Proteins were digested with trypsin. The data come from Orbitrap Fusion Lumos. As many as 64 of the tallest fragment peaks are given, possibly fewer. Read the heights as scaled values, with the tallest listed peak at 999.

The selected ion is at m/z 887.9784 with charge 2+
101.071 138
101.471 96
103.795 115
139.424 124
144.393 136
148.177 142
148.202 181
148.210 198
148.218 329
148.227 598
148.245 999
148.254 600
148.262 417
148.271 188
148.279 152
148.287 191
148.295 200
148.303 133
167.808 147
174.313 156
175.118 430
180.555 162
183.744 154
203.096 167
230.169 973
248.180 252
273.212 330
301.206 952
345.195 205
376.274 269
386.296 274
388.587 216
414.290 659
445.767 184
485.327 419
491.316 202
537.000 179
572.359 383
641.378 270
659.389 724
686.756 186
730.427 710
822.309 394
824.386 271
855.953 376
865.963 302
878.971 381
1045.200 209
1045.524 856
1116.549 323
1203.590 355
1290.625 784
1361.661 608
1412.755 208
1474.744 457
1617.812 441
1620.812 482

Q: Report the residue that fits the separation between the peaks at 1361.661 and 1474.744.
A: Gap: 113.083 | Match: leucine or isoleucine (L/I) | Residue mass: 113.084

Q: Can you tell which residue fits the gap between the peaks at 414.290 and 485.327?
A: The spacing of 71.037 matches alanine (A), whose residue mass is 71.037.

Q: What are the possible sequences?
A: (tmt)-ALASSAPNLQTETSR
Conf.: 0.99

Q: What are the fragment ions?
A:
- tag ion, 230.169
- b1, 301.206
- y9, 1045.524
- y12, 1290.625
- b5, 659.389
- b6, 730.427
- b2, 414.290
- y13, 1361.661
- y14, 1474.744
- y1, 175.118
- b3, 485.327
- b4, 572.359
- parent-18^2, 878.971
- y11, 1203.590
- a1, 273.212
- a2, 386.296
- b5-18, 641.378
- b12, 1412.755
- Imm-Q, 101.071

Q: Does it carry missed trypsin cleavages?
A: Zero missed sites.